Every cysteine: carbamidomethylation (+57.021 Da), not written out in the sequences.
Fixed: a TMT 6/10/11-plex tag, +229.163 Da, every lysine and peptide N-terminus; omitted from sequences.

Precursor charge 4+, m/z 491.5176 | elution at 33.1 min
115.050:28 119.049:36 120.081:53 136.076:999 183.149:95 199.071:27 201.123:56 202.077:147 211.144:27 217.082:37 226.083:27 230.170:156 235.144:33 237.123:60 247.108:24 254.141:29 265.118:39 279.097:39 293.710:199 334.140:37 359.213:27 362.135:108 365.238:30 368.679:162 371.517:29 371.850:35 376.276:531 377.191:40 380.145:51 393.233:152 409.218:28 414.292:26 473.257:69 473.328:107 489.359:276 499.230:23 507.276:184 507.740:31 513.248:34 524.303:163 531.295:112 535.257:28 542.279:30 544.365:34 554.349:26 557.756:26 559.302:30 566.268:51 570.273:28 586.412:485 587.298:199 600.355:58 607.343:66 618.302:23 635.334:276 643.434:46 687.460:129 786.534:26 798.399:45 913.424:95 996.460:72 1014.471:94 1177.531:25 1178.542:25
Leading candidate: YNQYDTYVTPLK
Confidence in the match: almost certain, 99%
Modified residues: only the fixed ones; Molecular formula: C86[13C]8H141N17[15N]2O26; Theoretical neutral mass: 1962.0504 Da; Share of listed intensity explained: 71%; Bond coverage: 11 of 11; Order not fixed by the main ion series: none
Fragment matches: imm. Y (136.076) | int(PL-CO) (183.149) | int(DT-H2O) (199.071) | int(VT) (201.123) | int(PL) (211.144) | int(DT) (217.082) | cleaved tag (230.170) | int(TY-CO) (237.123) | int(TY-H2O) (247.108) | int(TY) (265.118) | int(YD) (279.097) | y3++ (293.710) | int(YDT-H2O) (362.135) | a1+ (365.238) | y1+ (376.276) | int(YDT) (380.145) | b1+ (393.233) | y2+ (489.359) | b2+ (507.276) | y3+ (586.412) | a3+ (607.343) | b3-NH3+ (618.302) | b3+ (635.334) | y4+ (687.460) | y5+ (786.534) | b4+ (798.399) | b5+ (913.424) | b6-H2O+ (996.460) | b6+ (1014.471) | b7+ (1177.531) | b7+ M+1 (1178.542)

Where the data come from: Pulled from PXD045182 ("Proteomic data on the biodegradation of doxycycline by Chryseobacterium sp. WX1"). Source organism: Chryseobacterium sp. P567. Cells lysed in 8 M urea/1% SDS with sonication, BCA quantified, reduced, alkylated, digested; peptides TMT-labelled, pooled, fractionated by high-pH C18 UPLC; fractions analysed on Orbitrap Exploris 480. The proteins had been digested by trypsin. Mass spectrometer Orbitrap Exploris 480, fragmentation HCD.